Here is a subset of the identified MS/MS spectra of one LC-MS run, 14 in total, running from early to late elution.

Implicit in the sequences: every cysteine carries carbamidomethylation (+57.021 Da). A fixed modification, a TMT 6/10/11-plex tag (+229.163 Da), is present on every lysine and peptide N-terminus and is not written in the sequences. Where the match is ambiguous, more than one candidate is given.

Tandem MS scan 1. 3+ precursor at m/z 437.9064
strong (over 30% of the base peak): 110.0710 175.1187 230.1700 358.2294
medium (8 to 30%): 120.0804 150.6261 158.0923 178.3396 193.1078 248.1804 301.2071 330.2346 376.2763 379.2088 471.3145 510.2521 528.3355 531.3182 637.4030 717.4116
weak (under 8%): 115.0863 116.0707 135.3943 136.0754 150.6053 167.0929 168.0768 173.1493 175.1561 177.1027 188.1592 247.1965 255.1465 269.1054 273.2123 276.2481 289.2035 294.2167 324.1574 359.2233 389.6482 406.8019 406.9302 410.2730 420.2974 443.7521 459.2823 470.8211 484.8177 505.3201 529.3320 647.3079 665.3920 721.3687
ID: QLGHHMGFR
Reliability: very likely, 90%
Ion assignments:
- imm H, 110.07
- intact tag, 230.17
- b1, 358.23
- y1, 175.12
- y4, 510.25
- b3, 528.34
- b2, 471.31
- a1, 330.23
- y3, 379.21
- y1-NH3, 158.09
- imm F, 120.08
- a4, 637.40
- b4, 665.39
- y5, 647.31
- internal-HM, 269.11
- y5++, 324.16

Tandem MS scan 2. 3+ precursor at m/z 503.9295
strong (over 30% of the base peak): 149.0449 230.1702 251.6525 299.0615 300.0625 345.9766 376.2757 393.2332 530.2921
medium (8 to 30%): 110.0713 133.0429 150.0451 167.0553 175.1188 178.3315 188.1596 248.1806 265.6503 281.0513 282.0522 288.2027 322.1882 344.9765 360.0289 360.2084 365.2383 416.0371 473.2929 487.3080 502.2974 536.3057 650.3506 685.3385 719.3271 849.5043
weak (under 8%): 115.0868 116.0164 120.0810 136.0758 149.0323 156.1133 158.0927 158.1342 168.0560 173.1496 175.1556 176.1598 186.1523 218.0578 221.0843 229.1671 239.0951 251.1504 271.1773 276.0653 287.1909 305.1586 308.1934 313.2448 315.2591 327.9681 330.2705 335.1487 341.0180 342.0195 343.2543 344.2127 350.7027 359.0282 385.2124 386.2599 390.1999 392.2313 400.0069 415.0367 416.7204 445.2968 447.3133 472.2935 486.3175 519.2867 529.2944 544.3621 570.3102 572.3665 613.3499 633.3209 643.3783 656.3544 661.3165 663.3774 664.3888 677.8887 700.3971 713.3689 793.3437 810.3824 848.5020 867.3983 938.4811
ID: YHLGCNCK
Reliability: near certain, 99%
Ion assignments:
- intact tag, 230.17
- b2, 530.29
- b1, 393.23
- y1, 376.28
- imm H, 110.07
- a2, 502.30
- b3++, 322.19
- a1, 365.24
- y2, 536.31
- b2++, 265.65
- imm C(cam), 133.04
- y3, 650.35
- b3, 643.38
- y3-NH3, 633.32
- b4++, 350.70
- y5, 867.40
- b4, 700.40
- y4, 810.38
- imm Y, 136.08

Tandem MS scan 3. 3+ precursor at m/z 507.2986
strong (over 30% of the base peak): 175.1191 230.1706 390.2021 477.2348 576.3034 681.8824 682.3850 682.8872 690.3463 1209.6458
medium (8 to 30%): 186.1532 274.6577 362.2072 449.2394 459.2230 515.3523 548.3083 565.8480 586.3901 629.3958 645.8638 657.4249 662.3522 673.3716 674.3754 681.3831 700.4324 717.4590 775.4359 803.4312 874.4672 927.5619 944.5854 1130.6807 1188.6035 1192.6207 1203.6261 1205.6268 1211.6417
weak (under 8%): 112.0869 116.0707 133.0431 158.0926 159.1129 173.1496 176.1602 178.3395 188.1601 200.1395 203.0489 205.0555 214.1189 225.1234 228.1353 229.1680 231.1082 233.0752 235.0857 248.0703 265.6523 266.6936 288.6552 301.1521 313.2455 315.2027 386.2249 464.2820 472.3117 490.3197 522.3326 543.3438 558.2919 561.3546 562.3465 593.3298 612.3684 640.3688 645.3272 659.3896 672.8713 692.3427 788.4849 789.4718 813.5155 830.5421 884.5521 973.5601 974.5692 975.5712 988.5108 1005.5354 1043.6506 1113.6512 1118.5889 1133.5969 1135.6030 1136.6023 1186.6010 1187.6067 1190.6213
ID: CSVNLANKR
Reliability: near certain, 99%
Ion assignments:
- b4, 690.35
- intact tag, 230.17
- b2, 477.23
- b3, 576.30
- y1, 175.12
- b1, 390.20
- y3-NH3, 629.40
- y4-NH3, 700.43
- b5, 803.43
- a1, 362.21
- a3, 548.31
- y6, 944.59
- y8++, 565.85
- y2-NH3, 515.35
- a2, 449.24
- a4, 662.35
- y8, 1130.68
- y4, 717.46
- b6, 874.47
- y6-NH3, 927.56
- a5, 775.44
- b2-H2O, 459.22
- y3-NH3++, 315.20
- b7, 988.51
- y5-NH3, 813.52
- internal-NL-CO, 200.14
- y1-NH3, 158.09
- y5, 830.54
- internal-SVN, 301.15
- b3-H2O, 558.29
- y8-NH3, 1113.65
- internal-NK, 472.31
- imm R-NH3, 112.09
- y7++, 522.33
- internal-NL, 228.14
- y7, 1043.65
- internal-ANK, 543.34
- imm C(cam), 133.04
- y2++, 266.69
- internal-VN, 214.12
- y6-NH3++, 464.28

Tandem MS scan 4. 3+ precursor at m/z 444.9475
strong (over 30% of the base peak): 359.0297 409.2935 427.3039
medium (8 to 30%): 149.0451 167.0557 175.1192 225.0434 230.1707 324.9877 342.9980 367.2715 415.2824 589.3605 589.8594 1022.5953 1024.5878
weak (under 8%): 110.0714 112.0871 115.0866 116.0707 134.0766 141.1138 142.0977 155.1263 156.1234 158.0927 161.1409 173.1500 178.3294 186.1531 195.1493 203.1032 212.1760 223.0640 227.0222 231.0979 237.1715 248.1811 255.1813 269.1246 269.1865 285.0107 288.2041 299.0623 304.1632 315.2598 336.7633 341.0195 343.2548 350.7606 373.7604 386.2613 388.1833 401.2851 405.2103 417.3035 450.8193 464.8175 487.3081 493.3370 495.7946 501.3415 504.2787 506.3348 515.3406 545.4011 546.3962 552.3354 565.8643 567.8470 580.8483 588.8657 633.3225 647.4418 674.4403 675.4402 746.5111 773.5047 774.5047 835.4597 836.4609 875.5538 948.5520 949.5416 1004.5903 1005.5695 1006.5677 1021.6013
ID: IKEVTER
Reliability: very likely, 90%
Ion assignments:
- intact tag, 230.17
- y1, 175.12
- b3++, 415.28
- b4++, 464.82
- y4, 504.28
- a1, 315.26
- y1-NH3, 158.09
- y6++, 495.79
- b1, 343.25
- b2++, 350.76
- b5++, 515.34
- b5-H2O++, 506.33
- y3, 405.21
- y5, 633.32
- imm R-NH3, 112.09
- y2, 304.16
- y3-NH3, 388.18

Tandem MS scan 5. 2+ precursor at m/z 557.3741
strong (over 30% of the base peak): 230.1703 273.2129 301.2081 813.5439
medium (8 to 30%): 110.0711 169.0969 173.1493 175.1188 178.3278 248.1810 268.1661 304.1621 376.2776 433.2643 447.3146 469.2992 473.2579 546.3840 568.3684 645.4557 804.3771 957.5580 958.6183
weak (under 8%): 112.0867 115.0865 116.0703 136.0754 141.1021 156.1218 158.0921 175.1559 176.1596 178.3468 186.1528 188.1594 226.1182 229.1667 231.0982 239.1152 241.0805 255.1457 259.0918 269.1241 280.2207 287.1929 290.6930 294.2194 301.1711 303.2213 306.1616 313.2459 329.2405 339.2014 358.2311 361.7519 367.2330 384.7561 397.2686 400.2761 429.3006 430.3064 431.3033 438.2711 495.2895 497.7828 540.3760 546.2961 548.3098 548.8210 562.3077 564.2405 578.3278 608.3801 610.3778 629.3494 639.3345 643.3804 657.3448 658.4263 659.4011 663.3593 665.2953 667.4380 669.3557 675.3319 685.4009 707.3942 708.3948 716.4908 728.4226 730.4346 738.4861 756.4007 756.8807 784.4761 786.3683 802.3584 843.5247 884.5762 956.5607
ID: APAVVAK
Reliability: near certain, 99%
Ion assignments:
- intact tag, 230.17
- y6, 813.54
- b1, 301.21
- a1, 273.21
- y2, 447.31
- y1, 376.28
- y3, 546.38
- b4, 568.37
- internal-PAV, 268.17
- b3, 469.30
- y4, 645.46
- internal-PAVV, 367.23
- b5, 667.44
- y5, 716.49
- a4, 540.38
- internal-PAVVA, 438.27

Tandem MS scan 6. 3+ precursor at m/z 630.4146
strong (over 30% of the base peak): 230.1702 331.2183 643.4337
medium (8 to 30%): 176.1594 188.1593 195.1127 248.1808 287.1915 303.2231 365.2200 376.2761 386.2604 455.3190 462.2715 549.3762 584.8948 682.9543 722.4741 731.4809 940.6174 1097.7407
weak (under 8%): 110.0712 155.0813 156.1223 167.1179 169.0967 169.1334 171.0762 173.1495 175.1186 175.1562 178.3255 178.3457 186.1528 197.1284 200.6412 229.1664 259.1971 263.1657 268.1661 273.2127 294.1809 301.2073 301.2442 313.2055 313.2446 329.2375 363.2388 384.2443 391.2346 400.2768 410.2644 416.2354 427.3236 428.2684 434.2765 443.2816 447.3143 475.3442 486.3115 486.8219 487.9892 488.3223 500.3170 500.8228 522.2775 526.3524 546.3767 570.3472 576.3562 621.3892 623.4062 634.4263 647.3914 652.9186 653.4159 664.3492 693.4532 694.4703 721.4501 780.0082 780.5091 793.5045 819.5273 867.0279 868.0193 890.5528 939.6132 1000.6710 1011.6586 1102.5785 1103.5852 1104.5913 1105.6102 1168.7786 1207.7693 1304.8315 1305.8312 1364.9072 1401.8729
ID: TPPPVAPKPAVK
Reliability: near certain, 99%
Ion assignments:
- intact tag, 230.17
- y4, 643.43
- b1, 331.22
- y6++, 549.38
- a1, 303.22
- y1, 376.28
- y7++, 584.89
- y10++, 731.48
- y6, 1097.74
- internal-PPVA, 365.22
- internal-PPPVA, 462.27
- y9++, 682.95
- internal-PVAPK, 722.47
- internal-PPPV, 391.23
- y2, 475.34
- internal-PPV, 294.18
- internal-PVA, 268.17
- internal-APK, 526.35
- y11++ iso1, 780.51
- y11++, 780.01
- y3, 546.38
- y7, 1168.78
- internal-PPVAPK, 819.53
- b5, 721.45
- b2-H2O, 410.26
- internal-APKP, 623.41
- b2, 428.27
- y10+++ iso1, 488.32
- a2, 400.28
- y8++, 634.43
- y10+++, 487.99
- y9, 1364.91
- a5, 693.45

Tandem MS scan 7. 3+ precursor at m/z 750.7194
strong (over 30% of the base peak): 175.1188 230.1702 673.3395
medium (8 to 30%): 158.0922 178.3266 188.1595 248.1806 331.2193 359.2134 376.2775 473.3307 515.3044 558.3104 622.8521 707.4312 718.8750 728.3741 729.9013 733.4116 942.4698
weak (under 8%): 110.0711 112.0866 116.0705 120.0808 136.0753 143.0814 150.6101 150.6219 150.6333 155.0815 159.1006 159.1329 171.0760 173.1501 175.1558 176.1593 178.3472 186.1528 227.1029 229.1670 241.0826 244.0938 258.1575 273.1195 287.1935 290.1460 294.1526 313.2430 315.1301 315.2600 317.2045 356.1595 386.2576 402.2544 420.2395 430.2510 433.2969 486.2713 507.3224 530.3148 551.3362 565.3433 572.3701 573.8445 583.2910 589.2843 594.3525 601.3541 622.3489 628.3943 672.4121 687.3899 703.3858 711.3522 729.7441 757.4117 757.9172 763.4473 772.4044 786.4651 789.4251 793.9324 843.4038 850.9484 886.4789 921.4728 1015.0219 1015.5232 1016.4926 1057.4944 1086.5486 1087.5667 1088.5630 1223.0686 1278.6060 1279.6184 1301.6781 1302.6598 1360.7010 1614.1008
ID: EAQDVKDVDQNLM[Oxidation]DR
Reliability: near certain, 99%
Ion assignments:
- intact tag, 230.17
- y1, 175.12
- b4, 673.34
- y6-CH4SO, 728.37
- b9++, 729.90
- b1, 359.21
- b7++, 622.85
- y8-CH4SO, 942.47
- a1, 331.22
- y1-NH3, 158.09
- b3, 558.31
- b11++, 850.95
- b2, 430.25
- internal-DVKD, 687.39
- b5, 772.40
- imm R-NH3, 112.09
- y9-CH4SO, 1057.49
- y11++, 789.43
- y4-CH4SO, 486.27
- y11-CH4SO++ iso1, 757.92
- a3, 530.31
- y2, 290.15
- b10++, 793.93
- y7-CH4SO, 843.40
- b6++, 565.34
- y11-CH4SO++, 757.41
- a2, 402.25
- y2-NH3, 273.12
- internal-AQD, 315.13

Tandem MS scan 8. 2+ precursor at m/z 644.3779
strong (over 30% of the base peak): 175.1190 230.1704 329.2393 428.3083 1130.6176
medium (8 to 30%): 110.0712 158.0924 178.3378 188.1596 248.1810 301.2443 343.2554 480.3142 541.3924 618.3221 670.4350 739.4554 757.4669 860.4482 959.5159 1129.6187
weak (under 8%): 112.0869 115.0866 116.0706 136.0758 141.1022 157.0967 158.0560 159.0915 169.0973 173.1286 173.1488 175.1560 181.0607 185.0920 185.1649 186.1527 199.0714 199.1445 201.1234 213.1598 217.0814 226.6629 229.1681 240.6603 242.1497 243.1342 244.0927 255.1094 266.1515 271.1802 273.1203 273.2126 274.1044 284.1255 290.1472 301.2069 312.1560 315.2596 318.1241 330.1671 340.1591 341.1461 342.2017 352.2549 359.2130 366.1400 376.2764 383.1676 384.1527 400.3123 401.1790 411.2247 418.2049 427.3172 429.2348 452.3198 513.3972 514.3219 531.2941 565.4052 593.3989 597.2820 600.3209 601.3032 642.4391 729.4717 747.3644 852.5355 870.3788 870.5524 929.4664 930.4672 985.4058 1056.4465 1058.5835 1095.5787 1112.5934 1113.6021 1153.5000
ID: VVIESLQDR
Reliability: near certain, 99%
Ion assignments:
- intact tag, 230.17
- y1, 175.12
- b1, 329.24
- b2, 428.31
- a1, 301.24
- b4, 670.44
- b5, 757.47
- b3, 541.39
- y5, 618.32
- y8, 959.52
- y1-NH3, 158.09
- y7, 860.45
- b5-H2O, 739.46
- internal-VI-CO, 185.16
- y3-NH3, 401.18
- y6, 747.36
- internal-VI, 213.16
- y2-NH3, 273.12
- internal-IES-H2O, 312.16
- y4, 531.29
- internal-IES, 330.17
- a2, 400.31
- internal-SL-CO, 173.13
- y2, 290.15
- internal-IE, 243.13
- internal-QD, 244.09
- imm R-NH3, 112.09
- y3, 418.20
- a5, 729.47
- b6-H2O, 852.54
- a4, 642.44
- internal-ES-H2O, 199.07
- internal-VIES, 429.23
- internal-VIE, 342.20
- internal-LQ, 242.15
- a3, 513.40
- b6, 870.55
- internal-SL, 201.12
- internal-ES, 217.08
- y4++, 266.15
Likely co-fragmented peptide: LHLVSPADSGEYVCR [z=3] - b2 480.31, b3 593.40, y4 597.28, y7 870.38, y8 985.41, y9 1056.45, y10 1153.50

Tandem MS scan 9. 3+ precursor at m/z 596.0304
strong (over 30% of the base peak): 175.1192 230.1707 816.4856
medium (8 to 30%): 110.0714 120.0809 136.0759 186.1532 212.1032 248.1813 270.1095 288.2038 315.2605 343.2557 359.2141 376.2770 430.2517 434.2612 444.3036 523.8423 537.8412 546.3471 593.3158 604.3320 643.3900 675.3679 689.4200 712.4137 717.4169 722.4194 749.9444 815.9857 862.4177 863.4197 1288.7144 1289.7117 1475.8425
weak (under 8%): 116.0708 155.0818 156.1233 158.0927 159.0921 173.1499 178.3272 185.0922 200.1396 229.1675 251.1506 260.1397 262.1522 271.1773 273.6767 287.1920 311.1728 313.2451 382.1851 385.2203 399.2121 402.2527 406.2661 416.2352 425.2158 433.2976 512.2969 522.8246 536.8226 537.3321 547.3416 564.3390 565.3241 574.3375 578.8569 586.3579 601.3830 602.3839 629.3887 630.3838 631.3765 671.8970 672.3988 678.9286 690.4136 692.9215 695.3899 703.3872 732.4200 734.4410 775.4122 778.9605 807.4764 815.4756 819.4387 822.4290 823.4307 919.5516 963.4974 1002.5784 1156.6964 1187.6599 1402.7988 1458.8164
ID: ITWSKPNVNLR
Reliability: near certain, 99%
Ion assignments:
- intact tag, 230.17
- y1, 175.12
- b5++, 537.84
- y6, 712.41
- a4, 689.42
- b7++, 643.39
- b1, 343.26
- b4, 717.42
- a1, 315.26
- y2, 288.20
- y10++, 722.42
- b2, 444.30
- b9++, 749.94
- y1-NH3, 158.09
- imm W, 159.09
- y8, 1156.70
- y9++ iso1, 672.40
- y6-NH3, 695.39
- y2-NH3, 271.18
- y9++, 671.90
- y8++, 578.86
- y3-NH3, 385.22
- internal-PNV, 311.17
- b3, 630.38
- internal-PNVN, 425.22
- a3, 602.38
- internal-WSK, 631.38
- b8++, 692.92

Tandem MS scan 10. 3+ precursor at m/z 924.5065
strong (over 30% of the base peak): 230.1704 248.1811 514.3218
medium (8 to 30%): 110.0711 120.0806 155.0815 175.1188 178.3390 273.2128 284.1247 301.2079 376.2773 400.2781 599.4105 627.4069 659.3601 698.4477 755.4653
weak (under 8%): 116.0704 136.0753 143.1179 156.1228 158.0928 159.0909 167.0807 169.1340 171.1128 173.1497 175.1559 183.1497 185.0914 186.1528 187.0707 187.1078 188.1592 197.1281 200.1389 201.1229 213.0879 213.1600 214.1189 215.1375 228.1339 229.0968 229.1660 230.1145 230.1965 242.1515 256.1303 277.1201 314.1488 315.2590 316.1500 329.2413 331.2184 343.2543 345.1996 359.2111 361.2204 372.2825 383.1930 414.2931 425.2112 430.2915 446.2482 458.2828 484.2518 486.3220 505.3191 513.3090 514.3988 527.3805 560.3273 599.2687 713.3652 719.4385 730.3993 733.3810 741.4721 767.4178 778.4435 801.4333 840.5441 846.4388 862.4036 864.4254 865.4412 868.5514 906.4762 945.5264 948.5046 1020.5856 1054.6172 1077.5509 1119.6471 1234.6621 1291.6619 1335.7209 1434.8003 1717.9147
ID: AVNIAGIGEPGEVTDVIEMKDR
Reliability: near certain, 99%
Ion assignments:
- intact tag, 230.17
- b3, 514.32
- b1, 301.21
- b6, 755.47
- y1, 175.12
- b4, 627.41
- b2, 400.28
- a1, 273.21
- internal-GEP, 284.12
- b5, 698.45
- y9-H2O++, 659.36
- a4, 599.41
- y7, 1119.65
- y4, 778.44
- b9, 1054.62
- y13, 1717.91
- a2, 372.28
- y9, 1335.72
- y1-NH3, 158.09
- internal-IAG, 242.15
- internal-PGEV, 383.19
- internal-GIG, 228.13
- b7, 868.55
- y6, 1020.59
- internal-VTD, 316.15
- internal-PGEVTD, 599.27
- a3, 486.32
- y10, 1434.80
- internal-EMKD, 733.38
- y7++, 560.33

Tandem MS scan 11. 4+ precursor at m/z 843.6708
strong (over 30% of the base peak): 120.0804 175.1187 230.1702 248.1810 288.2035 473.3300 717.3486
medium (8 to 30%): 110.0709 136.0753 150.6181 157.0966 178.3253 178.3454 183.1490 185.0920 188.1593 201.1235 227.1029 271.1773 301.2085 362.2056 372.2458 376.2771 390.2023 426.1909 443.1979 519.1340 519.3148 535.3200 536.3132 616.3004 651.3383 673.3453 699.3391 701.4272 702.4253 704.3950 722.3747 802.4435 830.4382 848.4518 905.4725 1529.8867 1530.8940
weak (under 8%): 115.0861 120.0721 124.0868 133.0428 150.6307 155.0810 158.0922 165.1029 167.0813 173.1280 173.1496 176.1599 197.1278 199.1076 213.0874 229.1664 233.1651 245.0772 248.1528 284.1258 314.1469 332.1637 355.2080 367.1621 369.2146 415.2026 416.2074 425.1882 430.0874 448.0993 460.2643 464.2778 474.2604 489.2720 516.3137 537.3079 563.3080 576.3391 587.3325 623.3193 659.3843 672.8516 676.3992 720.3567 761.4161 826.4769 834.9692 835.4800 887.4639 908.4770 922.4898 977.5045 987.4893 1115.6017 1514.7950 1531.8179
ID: AAFGQGSGPIMLDEVQCTGTEASLADCK
Reliability: very likely, 90%
Ion assignments:
- intact tag, 230.17
- imm F, 120.08
- y1, 376.28
- b8, 905.47
- b7-H2O, 830.44
- y2, 536.31
- internal-PIMLDE, 699.34
- y4, 722.37
- b7, 848.45
- b1, 301.21
- b5, 704.40
- y3, 651.34
- b2, 372.25
- b3, 519.31
- b10, 1115.60
- imm C(cam), 133.04
- y6, 922.49
- b6, 761.42
- a5, 676.40
- b8-H2O, 887.46
- b4, 576.34

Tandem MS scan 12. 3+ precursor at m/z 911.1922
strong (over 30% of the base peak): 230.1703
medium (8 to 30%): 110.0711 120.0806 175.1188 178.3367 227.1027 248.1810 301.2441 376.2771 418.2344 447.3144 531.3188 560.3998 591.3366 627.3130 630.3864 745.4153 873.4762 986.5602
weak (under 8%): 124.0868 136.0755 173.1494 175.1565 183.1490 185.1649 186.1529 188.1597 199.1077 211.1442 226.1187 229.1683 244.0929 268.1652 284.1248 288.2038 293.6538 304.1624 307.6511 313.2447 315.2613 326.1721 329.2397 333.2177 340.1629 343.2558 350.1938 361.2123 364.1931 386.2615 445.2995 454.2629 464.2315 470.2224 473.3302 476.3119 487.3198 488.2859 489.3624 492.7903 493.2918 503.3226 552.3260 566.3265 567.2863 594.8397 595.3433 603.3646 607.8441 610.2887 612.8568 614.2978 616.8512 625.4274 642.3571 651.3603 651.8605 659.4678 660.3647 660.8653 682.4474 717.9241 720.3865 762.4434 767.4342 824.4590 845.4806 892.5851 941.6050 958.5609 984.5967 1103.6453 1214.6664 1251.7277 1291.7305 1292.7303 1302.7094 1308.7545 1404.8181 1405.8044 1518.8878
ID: TRPEALSFTSIVDTPEVVLAK
Reliability: very likely, 90%
Ion assignments:
- intact tag, 230.17
- y1, 376.28
- y2, 447.31
- y3, 560.40
- imm F, 120.08
- b10-H2O++ iso1, 651.86
- b10-H2O++, 651.36
- y4, 659.47
- b9-H2O++, 607.84
- b10++ iso1, 660.87
- b10++, 660.36
- b9++, 616.85
- b7++ iso1, 493.29
- b7++, 492.79
- b8++, 566.33
- b5-NH3, 767.43
- b2, 487.32
Likely co-fragmented peptide: MGLVDQLVEPLGPGLKPPEER [z=3] - y1 175.12, y2 304.16, b2 418.23, b3 531.32, y5 627.31, b4 630.39, b5 745.42, b6 873.48, b7 986.56, b9 1214.67, y9 1251.73, y10 1308.75, y12 1518.89

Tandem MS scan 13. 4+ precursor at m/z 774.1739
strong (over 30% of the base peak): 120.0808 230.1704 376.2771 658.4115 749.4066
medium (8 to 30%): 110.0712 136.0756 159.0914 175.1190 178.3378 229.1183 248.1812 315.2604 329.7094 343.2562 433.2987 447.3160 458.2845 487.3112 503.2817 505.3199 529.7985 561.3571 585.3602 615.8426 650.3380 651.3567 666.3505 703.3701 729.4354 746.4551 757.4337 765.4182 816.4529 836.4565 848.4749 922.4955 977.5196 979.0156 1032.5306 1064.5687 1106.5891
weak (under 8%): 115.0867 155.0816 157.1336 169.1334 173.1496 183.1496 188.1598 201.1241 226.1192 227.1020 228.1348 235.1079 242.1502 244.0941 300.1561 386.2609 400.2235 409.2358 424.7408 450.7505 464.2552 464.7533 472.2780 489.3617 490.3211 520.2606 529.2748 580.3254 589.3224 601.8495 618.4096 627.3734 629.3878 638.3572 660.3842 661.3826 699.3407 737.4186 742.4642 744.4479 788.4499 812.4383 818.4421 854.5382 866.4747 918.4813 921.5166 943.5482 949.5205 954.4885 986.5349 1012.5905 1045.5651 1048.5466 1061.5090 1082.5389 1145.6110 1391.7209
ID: IDMNLTDLLGELQRDPWPVPQGK
Reliability: near certain, 99%
Ion assignments:
- intact tag, 230.17
- y1, 376.28
- y4, 658.41
- b7, 1032.53
- y2, 433.30
- b4, 703.37
- y3, 561.36
- b1, 343.26
- b2, 458.28
- b15++, 979.02
- y4++, 329.71
- a1, 315.26
- imm W, 159.09
- b5, 816.45
- b3, 589.32
- internal-LGE, 300.16
- b8, 1145.61
- b14++, 921.52
- y6, 854.54

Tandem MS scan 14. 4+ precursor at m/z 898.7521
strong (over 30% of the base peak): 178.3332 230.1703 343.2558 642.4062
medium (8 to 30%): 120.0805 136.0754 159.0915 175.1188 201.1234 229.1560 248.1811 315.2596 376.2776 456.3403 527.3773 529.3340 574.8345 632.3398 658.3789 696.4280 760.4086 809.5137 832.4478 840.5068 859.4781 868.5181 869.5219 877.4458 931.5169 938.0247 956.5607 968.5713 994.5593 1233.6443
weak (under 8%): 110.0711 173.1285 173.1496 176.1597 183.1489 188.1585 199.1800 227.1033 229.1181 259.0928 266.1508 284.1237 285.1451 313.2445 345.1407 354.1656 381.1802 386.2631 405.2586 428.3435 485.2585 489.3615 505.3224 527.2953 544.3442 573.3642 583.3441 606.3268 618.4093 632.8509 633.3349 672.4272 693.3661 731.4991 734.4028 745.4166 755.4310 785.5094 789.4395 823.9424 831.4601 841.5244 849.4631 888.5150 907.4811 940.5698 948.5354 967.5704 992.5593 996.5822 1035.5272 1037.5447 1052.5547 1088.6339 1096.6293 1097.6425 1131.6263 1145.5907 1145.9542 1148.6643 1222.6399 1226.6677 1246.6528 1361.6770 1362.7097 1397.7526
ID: LLADPTGAFGKETDLLLDDSLVSIFGNRR
Reliability: very likely, 90%
Ion assignments:
- intact tag, 230.17
- b4, 642.41
- b1, 343.26
- imm F, 120.08
- y1, 175.12
- b14++, 938.02
- y11++, 632.34
- y10++, 574.83
- a1, 315.26
- y7-NH3, 832.45
- b2, 456.34
- b8, 968.57
- b15++, 994.56
- b3, 527.38
- y15++, 859.48
- y8-NH3, 931.52
- b6, 840.51
- y10-NH3, 1131.63
- y10, 1148.66
- y4-NH3, 485.26
- y11-NH3, 1246.65
- internal-ADP, 284.12
- a8, 940.57
- y7-H2O, 831.46
- a2, 428.34
- y8, 948.54
- y6-NH3, 745.42
- y12-NH3, 1361.68
- y7, 849.46

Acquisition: Material from Homo sapiens was analysed. The study screens proteins in lower extremity arteries from patients with type 2 diabetes and from non-diabetic controls to find therapeutic targets for diabetic vascular complications. Three diabetic and three control artery samples, obtained at amputation, were labelled with a 6-plex TMT and measured together in repeated injections. Lower extremity artery tissue from amputations; proteins digested and TMT6-labelled, pooled, analysed by LC-MS/MS on a TripleTOF 5600 with a 95 min gradient, two repeat injections. Sample details: material: lower extremity artery. The protein sample was treated with trypsin for digestion. The peptide ions were fragmented by HCD; the mass spectrometer was TripleTOF 5600.